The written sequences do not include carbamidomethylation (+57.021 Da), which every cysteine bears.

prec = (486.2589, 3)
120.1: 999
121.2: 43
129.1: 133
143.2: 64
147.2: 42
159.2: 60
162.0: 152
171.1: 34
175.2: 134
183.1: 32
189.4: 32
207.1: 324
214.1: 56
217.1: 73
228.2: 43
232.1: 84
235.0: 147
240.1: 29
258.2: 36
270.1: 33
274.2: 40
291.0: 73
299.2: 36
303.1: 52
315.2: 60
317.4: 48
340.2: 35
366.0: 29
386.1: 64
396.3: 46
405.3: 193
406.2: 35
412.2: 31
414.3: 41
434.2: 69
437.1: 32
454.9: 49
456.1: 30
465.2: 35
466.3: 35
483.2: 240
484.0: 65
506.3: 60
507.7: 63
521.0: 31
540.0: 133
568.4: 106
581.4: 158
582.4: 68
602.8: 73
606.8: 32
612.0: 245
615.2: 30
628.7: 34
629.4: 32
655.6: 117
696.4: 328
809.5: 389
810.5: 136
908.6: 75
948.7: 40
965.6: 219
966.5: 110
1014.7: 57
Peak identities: Imm-F 120.1; y1 175.2; a2 207.1; b2 235.0; y6^2+ 405.3; y7^2+ 454.9; y8^2+ 483.2; y9^2+ 540.0; y10^2+ 568.4; y4 581.4; y4 13C 582.4; y11^2+ 612.0; y12^2+ 655.6; y5 696.4; y6 809.5; y6 13C 810.5; y7 908.6; y8 965.6; y8 13C 966.5
Candidates, best first:
* FSSGLGVLDFMKR - very strong, 99%
Modified residues: none
Elemental formula: C66H105N17O18S
Calculated monoisotopic mass: 1455.7544 Da
Mass error: +0.3 ppm
Explained intensity: 65%
Cleavages seen: 10 of 12
Protein: Histidinol dehydrogenase (hisD, A0AAX3WNW1)
Protein's organism: Methylorubrum extorquens
Order taken from the database: F10-K12

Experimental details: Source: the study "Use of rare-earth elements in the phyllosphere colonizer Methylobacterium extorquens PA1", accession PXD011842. Species sampled: Methylorubrum extorquens PA1. The study examines how rare-earth elements such as La3+ regulate methanol dehydrogenases and other proteins in the phyllosphere bacterium Methylobacterium extorquens PA1. Proteomes of bacteria recovered from Arabidopsis thaliana leaves (in planta) were compared with those of bacteria grown on plates, and La3+-regulated proteins were identified in defined media. Sample conditions: strain: PA1; material: bacterial cells. Digestion: trypsin. Mass spectrometer Orbitrap Fusion, fragmentation HCD. Expect fragment mass errors of up to 0.5 m/z.